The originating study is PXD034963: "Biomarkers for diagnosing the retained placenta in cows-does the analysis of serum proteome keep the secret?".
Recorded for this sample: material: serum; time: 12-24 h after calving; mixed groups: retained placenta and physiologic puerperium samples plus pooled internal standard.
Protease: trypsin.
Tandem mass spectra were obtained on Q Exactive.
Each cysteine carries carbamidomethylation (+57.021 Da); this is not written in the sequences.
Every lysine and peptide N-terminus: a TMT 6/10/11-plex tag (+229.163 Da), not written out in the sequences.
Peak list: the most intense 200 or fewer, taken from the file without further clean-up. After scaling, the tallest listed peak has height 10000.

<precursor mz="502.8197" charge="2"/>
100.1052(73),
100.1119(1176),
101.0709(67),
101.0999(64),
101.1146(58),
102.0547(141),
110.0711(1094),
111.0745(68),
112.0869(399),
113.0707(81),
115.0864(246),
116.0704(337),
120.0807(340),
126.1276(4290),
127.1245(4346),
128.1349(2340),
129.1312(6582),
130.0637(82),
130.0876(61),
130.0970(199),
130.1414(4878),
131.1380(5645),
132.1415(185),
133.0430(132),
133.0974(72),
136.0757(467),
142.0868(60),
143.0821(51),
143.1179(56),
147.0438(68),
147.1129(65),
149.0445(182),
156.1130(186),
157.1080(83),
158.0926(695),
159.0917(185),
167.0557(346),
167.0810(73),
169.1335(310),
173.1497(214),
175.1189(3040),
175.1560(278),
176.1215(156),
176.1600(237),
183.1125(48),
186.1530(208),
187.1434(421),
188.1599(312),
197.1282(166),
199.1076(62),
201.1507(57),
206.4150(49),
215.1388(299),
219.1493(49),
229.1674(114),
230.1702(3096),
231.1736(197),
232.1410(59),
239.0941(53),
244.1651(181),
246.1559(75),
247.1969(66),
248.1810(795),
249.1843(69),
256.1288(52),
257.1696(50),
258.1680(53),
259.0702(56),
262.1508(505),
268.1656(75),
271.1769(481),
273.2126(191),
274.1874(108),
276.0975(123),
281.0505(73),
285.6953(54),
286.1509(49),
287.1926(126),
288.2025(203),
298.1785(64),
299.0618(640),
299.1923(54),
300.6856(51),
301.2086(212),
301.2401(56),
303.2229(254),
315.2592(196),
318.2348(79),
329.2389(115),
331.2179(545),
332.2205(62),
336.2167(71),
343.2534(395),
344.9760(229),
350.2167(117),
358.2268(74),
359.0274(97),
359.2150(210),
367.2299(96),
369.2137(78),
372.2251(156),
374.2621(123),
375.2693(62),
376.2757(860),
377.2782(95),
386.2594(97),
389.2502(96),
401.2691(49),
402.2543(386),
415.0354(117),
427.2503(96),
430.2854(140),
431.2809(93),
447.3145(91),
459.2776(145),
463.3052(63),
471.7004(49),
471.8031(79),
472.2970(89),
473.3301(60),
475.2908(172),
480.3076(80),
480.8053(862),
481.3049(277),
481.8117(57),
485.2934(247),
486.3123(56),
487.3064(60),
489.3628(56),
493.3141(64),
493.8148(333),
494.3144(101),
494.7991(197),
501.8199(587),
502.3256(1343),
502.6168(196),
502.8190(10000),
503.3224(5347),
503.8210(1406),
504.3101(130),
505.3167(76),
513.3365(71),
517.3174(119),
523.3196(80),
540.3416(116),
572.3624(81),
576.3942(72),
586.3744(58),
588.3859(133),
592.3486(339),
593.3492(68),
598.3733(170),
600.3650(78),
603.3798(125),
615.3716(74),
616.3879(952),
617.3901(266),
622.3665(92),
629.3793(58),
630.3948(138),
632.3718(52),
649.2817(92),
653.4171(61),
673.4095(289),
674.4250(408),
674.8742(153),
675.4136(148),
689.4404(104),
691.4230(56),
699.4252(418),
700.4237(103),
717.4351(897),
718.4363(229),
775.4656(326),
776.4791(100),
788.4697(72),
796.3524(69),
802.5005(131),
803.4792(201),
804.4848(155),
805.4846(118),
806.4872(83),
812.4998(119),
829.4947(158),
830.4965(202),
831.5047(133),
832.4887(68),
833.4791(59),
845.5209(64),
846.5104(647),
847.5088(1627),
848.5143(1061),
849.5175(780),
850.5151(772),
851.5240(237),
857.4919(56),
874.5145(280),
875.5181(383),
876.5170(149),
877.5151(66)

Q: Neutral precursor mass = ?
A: (m/z − 1.00728) × 2 = 1003.625 Da.

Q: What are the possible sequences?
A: TATLTIR, probable

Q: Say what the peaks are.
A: 112.09 [imm(R-17)], 126.13 [tag reporter], 127.12 [tag reporter], 128.13 [tag reporter], 129.13 [tag reporter], 130.14 [tag reporter], 131.14 [tag reporter], 132.14 [tag reporter 13C], 157.11 [y1-18], 158.09 [y1-17], 175.12 [y1], 176.12 [y1 13C], 230.17 [tag ion], 231.17 [tag ion 13C], 271.18 [y2-17], 288.20 [y2], 303.22 [a1], 331.22 [b1], 332.22 [b1 13C], 372.23 [y3-17], 374.26 [a2], 375.27 [a2 13C], 389.25 [y3], 402.25 [b2], 485.29 [b3-18], 493.81 [precursor-18^2], 494.31 [precursor-18^2 13C], 502.82 [precursor^2], 503.32 [precursor^2 13C], 503.82 [precursor^2 13C2], 598.37 [b4-18], 603.38 [y5], 616.39 [b4], 617.39 [b4 13C], 674.43 [y6], 689.44 [a5], 699.43 [b5-18], 700.42 [b5-18 13C], 717.44 [b5], 718.44 [b5 13C], 812.50 [b6-18]

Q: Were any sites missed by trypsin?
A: No.

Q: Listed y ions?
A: y1, y2, y3, y5 and y6.